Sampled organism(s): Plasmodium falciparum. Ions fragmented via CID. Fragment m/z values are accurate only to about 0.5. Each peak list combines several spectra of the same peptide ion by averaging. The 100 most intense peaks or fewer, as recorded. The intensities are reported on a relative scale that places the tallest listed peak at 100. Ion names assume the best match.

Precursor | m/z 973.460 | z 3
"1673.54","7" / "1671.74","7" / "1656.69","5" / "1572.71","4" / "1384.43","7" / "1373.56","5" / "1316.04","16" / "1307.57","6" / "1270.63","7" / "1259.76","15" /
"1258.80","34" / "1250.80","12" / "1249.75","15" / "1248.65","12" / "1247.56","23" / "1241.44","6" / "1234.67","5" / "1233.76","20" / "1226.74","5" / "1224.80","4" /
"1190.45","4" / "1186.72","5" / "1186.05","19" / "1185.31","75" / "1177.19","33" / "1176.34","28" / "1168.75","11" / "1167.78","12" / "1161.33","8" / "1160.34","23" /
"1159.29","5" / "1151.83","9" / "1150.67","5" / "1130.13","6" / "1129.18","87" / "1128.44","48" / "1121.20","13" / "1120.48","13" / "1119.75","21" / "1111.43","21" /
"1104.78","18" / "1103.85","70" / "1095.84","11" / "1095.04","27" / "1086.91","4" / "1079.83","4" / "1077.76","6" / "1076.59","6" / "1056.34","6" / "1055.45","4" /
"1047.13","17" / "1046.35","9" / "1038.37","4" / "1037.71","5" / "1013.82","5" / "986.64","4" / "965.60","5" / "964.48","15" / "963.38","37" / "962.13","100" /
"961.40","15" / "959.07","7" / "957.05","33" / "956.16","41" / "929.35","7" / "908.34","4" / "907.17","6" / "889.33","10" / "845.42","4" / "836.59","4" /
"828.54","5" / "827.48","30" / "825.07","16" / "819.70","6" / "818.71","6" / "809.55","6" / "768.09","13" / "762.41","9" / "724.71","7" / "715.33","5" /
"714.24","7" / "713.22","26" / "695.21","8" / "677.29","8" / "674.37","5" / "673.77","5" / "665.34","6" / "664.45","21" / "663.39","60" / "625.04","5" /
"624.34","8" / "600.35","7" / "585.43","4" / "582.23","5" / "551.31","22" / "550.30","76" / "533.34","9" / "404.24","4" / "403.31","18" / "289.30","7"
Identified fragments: 550.30 (y4), 1185.31 (b22(2+)), 1103.85 (y20(2+)), 663.39 (y5), 1128.44 (b21(2+)), 963.38 (y8), 1258.80 (b23(2+)), 827.48 (b7 or b15-18(2+)), 713.22 (b6), 1160.34 (y21(2+)), 1247.56 (y11), 551.31 (y4 isotope), 664.45 (y5 isotope), 1119.75 (b21-18(2+)), 1233.76 (y22(2+)), 403.31 (y3), 1316.04 (b24(2+)), 825.07 (y15(2+)), 1249.75 (b23-18(2+)), 964.48 (y8 isotope), 768.09 (y14(2+)), 1248.65 (y11 isotope), 889.33 (y16(2+)), 762.41 (y6), 533.34 (y4-17), 1046.35 (y19(2+)), 695.21 (b6-18), 624.34 (y11(2+)), 1671.74 (b15), 1270.63 (b11), 1384.43 (b12), 600.35 (b5), 714.24 (b6 isotope), 289.30 (y2), 1076.59 (y9), 582.23 (b5-18), 1572.71 (b14), 404.24 (y3 isotope), 1055.45 (b9)
Matches:
1. SSYDFINNNSQNSTVGNLSNVLFNNR	99%
Calculated monoisotopic mass: 2917.3591 Da
Explained intensity: 52%
Cleavages seen: 17 of 25